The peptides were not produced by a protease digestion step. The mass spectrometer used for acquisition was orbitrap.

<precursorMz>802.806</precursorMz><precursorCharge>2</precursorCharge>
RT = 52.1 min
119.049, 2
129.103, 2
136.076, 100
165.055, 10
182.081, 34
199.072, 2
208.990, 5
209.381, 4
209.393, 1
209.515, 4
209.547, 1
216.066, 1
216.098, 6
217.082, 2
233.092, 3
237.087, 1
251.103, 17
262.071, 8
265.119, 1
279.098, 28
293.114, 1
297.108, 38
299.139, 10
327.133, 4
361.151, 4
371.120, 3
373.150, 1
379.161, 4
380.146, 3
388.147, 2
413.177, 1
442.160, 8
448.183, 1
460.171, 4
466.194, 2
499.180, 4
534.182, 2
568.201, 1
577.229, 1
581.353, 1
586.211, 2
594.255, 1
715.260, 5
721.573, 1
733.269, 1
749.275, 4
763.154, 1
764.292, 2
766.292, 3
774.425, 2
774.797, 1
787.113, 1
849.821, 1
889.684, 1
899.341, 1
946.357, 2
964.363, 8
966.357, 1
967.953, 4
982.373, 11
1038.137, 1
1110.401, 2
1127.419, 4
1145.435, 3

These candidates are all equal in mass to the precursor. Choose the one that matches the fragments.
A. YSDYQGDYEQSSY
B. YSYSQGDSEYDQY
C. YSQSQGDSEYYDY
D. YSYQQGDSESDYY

C; YSQSQGDSEYYDY. b and y ions matched: 2 for A, 2 for B, 9 for C and 4 for D.

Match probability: 99%
Peak identities:
immonium Y	136.076
y2+	297.108
y1+	182.081
y2-H2O+	279.098
b2+	251.103
b9+	982.373
YY-CO internal	299.139
y3-H2O+	442.160
b9-H2O+	964.363
SQ internal	216.098
b3+	379.161
y3+	460.171
b7-NH3+	749.275
b3-H2O+	361.151
YY internal	327.133
b10-H2O+	1127.419
b2-H2O+	233.092
SEY internal	380.146
b10+	1145.435
SE-H2O internal	199.072
SQGD internal	388.147
b4+	466.194
SE internal	217.082
b5-NH3+	577.229
EY-CO internal	265.119
b4-H2O+	448.183
b5+	594.255
EY internal	293.114